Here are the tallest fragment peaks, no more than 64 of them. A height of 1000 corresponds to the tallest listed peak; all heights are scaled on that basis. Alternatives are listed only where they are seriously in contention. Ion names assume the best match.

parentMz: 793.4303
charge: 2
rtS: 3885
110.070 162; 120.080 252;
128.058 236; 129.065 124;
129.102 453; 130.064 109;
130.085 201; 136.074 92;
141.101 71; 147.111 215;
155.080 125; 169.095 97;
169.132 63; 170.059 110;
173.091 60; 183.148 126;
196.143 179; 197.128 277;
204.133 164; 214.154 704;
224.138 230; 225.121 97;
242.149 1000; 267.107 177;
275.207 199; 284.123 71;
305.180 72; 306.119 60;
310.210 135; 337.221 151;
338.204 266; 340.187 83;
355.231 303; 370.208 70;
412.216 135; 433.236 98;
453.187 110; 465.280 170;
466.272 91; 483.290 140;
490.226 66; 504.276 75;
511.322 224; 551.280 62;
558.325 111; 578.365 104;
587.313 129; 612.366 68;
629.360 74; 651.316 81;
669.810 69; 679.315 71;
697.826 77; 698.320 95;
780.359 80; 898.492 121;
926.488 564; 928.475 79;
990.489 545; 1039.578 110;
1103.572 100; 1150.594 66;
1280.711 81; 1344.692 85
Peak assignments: 242.149 b2+, 214.154 a2+, 926.488 y10-CH4SO+, 990.489 y10+, 129.102 y1-H2O+, 355.231 b3+, 338.204 b3-NH3+, 224.138 b2-H2O+, 147.111 y1+, 130.085 y1-NH3+, 465.280 b4-H2O+, 204.133 y2+, 337.221 b3-H2O+, 483.290 b4+, 587.313 y7-CH4SO+, 155.080 int. AT-H2O, 129.065 int. AG, 1039.578 y11-CH4SO+, 578.365 b5-H2O+, 1103.572 y11+, 433.236 y5+, 225.121 b2-NH3+, 340.187 int. PLE, 651.316 y7+, 1280.711 y13-CH4SO+, 780.359 y8+, 504.276 y6+, 305.180 y3+, 173.091 int. AT
Peptide matches:
  QIIQLPLEM[Oxidation]AGATGK, probability 99%
PTMs: oxidation on M9; Formula: C69H120N18O22S; Explained intensity: 61%; Neutral mass: 1584.846 Da

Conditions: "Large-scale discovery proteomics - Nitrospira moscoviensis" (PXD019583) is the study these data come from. The sample material stems from Nitrospira moscoviensis. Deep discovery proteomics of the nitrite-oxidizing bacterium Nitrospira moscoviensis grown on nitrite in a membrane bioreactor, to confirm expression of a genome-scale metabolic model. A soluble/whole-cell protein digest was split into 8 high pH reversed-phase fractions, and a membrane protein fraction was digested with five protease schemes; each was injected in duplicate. Experimental condition: run type: fraction series; strain: M-1; genome: NZ_CP011801.1; material: cells; medium: NOB mineral salts medium with nitrite; setting: membrane bioreactor, steady state; extract: soluble protein fraction, high pH reversed-phase fractionated; fraction: high pH fraction 6. Proteins were proteolysed with trypsin. Instrument for these spectra: Q Exactive.